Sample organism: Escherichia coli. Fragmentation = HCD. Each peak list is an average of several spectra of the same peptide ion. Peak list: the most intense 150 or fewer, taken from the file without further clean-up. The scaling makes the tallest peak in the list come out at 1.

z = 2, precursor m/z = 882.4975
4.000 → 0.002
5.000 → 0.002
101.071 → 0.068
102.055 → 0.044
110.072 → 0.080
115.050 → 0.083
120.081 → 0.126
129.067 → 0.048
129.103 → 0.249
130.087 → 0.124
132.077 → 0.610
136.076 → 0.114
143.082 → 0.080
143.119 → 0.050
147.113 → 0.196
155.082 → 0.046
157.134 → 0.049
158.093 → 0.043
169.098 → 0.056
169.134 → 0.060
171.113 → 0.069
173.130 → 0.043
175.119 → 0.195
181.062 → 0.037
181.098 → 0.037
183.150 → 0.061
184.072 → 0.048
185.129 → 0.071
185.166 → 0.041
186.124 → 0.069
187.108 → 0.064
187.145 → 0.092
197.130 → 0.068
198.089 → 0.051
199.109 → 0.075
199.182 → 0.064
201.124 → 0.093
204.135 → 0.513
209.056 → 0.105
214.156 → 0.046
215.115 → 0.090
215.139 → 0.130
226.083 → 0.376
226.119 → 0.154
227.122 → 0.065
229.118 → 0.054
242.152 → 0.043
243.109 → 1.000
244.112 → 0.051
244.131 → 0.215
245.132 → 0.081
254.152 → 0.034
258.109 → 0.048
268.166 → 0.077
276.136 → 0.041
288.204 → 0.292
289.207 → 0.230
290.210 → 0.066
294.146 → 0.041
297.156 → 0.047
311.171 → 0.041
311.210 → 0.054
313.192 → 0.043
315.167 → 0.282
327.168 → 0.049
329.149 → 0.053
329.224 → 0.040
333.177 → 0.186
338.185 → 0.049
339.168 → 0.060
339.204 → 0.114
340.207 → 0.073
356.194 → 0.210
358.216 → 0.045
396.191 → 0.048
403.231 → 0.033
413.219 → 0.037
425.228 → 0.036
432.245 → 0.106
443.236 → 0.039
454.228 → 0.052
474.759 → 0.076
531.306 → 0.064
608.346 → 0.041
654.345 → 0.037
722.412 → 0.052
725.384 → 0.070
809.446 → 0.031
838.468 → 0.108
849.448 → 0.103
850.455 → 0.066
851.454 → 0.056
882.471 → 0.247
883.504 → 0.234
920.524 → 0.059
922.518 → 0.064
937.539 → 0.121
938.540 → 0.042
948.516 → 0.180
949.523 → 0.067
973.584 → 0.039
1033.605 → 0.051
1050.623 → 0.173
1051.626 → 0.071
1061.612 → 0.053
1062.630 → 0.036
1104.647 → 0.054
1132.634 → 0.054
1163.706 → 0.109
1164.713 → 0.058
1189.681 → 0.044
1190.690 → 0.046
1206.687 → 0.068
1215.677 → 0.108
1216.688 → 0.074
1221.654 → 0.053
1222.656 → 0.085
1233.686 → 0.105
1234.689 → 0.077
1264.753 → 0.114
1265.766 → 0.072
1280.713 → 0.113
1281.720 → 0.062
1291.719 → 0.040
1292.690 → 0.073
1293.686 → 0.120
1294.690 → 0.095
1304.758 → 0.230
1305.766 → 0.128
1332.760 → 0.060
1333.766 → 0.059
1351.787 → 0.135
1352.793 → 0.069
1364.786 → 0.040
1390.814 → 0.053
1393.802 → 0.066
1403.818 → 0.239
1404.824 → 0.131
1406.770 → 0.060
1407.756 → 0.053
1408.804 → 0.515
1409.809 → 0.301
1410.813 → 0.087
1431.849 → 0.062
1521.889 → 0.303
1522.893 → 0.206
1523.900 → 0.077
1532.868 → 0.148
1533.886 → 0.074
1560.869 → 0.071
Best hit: NQLGSTIIVLATVVEGK and a sodium ion in place of a proton (+21.982 Da), position not fixed by the fragments, 99%
Protein's organism: Escherichia coli
Interpreted peaks:
- 101.071: immonium Q
- 129.103: y1-H2O
- 130.087: y1-NH3
- 147.113: y1
- 186.124: y2-H2O
- 187.108: y2-NH3
- 204.135: y2
- 215.115: a2
- 226.083: b2-NH3
- 243.109: b2
- 244.112: b2 isotope
- 338.185: b3-H2O
- 339.168: b3-NH3
- 356.194: b3
- 396.191: b4-NH3
- 413.219: b4
- 454.228: y4
- 654.345: y6
- 725.384: y7
- 838.468: y8
- 937.539: y9
- 938.540: y9 isotope
- 1050.623: y10
- 1051.626: y10 isotope
- 1163.706: y11
- 1164.713: y11 isotope
- 1264.753: y12
- 1265.766: y12 isotope
- 1351.787: y13
- 1352.793: y13 isotope
- 1408.804: y14
- 1409.809: y14 isotope
- 1410.813: y14 2nd isotope
- 1521.889: y15
- 1522.893: y15 isotope
- 1523.900: y15 2nd isotope
- 1532.868: a15
- 1533.886: a15 isotope
- 1560.869: b15